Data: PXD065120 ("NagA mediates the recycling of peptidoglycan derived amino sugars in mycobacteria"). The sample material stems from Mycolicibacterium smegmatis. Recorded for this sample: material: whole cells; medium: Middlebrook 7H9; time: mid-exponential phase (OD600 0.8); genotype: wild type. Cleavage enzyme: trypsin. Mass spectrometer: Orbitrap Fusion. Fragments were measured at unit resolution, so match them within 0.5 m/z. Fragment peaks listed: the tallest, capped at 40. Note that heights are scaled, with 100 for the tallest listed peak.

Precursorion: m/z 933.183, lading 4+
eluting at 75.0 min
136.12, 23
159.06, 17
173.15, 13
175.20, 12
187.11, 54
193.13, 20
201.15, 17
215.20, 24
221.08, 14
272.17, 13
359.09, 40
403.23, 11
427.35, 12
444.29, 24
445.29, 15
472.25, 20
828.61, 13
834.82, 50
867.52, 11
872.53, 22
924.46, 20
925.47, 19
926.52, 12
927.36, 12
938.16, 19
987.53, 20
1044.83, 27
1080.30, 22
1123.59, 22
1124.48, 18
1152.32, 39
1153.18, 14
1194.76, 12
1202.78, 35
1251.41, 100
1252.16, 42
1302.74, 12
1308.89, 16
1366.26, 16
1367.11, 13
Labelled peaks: 175.20 is y1+ | 403.23 is y3+ | 872.53 is y14++ | 938.16 is y15++ | 987.53 is y16++ | 1044.83 is y17++ | 1080.30 is y18++ | 1123.59 is y19++ | 1152.32 is y20++ | 1202.78 is y21++ | 1251.41 is y22++ | 834.82 is y22+++ | 1308.89 is y23++ | 1366.26 is y24++ | 187.11 is b2+ | 359.09 is b4+ | 472.25 is b5+ | 159.06 is a2+ | 136.12 is immonium Y
Hits: {"DADGIVTLTLDDPTGSANVMNEHYKESMHNAVER": "90%"}
Modified residues: none | Calculated monoisotopic mass: 3728.7047 Da | Backbone bonds with an ion: 16 of 33 | From protein: 3-hydroxyacyl-CoA dehydrogenase (MSMEG_5720, A0R465) | Organism: Mycolicibacterium smegmatis